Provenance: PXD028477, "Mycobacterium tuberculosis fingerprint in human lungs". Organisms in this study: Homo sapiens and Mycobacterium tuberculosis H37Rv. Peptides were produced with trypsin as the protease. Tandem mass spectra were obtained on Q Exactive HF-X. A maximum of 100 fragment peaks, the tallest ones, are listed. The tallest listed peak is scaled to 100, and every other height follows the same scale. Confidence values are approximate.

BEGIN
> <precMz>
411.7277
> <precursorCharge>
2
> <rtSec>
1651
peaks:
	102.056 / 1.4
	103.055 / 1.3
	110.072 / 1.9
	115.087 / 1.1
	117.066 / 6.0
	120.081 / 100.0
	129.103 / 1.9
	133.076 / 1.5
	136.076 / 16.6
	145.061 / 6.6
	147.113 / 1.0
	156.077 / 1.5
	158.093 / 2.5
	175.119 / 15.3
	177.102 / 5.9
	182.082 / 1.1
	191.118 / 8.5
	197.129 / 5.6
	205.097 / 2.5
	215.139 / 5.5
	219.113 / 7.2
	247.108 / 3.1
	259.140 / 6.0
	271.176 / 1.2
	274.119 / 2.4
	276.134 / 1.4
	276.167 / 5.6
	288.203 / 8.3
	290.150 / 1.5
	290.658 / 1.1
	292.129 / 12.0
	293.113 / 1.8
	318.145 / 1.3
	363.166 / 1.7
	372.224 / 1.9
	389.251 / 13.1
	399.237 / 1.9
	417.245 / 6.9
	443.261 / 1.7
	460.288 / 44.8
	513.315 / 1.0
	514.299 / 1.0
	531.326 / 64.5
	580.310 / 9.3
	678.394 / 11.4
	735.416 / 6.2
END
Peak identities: {"175.119": "y1 +R", "276.167": "y2 +T", "389.251": "y3 +L", "460.288": "y4 +A", "531.326": "y5 +A", "678.394": "y6 +F", "735.416": "y7 +G", "145.061": "b2 +SG", "292.129": "b3 +F", "363.166": "b4 +A", "158.093": "y1-NH3", "259.140": "y2-NH3", "372.224": "y3-NH3", "443.261": "y4-NH3", "513.315": "y5-H2O", "514.299": "y5-NH3", "274.119": "b3-H2O", "117.066": "a2", "177.102": "internal GF-CO", "191.118": "internal FA-CO", "197.129": "internal LT-H2O", "205.097": "internal GF", "215.139": "internal LT", "219.113": "internal FA", "276.134": "internal GFA", "290.150": "internal FAA", "120.081": "immonium F"}
Plausible peptides:
  SGFAALTR, probability 0.99
Mods: none | Backbone bonds with an ion: 7 of 7 | Species: Mycobacterium tuberculosis | Neutral mass: 821.441 Da